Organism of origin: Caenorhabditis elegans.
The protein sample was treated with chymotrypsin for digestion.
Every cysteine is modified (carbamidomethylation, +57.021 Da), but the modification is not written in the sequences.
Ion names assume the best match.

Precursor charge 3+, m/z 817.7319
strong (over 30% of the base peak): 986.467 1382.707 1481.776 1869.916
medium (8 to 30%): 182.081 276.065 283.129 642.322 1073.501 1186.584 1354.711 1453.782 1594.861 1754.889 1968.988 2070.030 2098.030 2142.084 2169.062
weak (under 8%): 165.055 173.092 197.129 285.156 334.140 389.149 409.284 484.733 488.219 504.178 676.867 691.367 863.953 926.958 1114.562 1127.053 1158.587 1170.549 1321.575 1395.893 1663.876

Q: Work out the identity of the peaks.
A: {"y1": 182.08, "y2": 283.13, "b8": 986.47, "b9": 1073.50, "b10": 1186.58, "b12": 1382.71, "b13": 1481.78, "b14": 1594.86, "b15": 1754.89, "b16": 1869.92, "b17": 1968.99, "b18": 2098.03, "b19": 2169.06, "b8-18^2": 484.73, "b16-17^2": 926.96, "b20-17^2": 1127.05, "a2": 173.09, "a10": 1158.59, "a12": 1354.71, "a13": 1453.78, "a18": 2070.03, "int PV": 197.13, "int CD": 276.07, "int ICD": 389.15, "int IPVV": 409.28, "int VICD": 488.22, "int CDVE": 504.18}

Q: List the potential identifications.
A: EARRETQDSIPVVICDVEATY
Reliability: 99%

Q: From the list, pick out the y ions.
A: y1 and y2.

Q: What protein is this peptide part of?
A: C-type lectin domain-containing protein (clec-79, Q20528), residues 85 to 105.

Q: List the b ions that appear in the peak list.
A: b8, b9, b10, b12, b13, b14, b15, b16, b17, b18 and b19.

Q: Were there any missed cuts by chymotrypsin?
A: The peptide contains none.